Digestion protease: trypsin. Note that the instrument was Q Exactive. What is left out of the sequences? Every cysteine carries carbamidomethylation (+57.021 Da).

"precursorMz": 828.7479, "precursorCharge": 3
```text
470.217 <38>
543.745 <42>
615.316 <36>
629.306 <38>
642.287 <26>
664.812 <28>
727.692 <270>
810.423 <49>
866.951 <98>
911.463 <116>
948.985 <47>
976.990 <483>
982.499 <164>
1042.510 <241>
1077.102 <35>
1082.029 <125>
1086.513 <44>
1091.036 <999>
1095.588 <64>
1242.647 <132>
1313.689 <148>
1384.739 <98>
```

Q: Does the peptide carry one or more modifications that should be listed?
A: No reportable modification.

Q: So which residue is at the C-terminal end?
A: Arginine, written R.

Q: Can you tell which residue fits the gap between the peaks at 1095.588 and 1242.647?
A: Taking the difference yields 147.059, in agreement with phenylalanine (F), residue mass 147.068.

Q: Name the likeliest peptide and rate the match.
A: FGVPMGYGGPHAAFLATSQEYKR
Confidence: high, 99%

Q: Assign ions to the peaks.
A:
810.423  y6
911.463  y7
982.499  y8
1095.588  y9
1242.647  y10
1313.689  y11
1384.739  y12
866.951  y16^2
976.990  y18^2
1042.510  y19^2
1091.036  y20^2
727.692  y20^3
1082.029  y20-H2O^2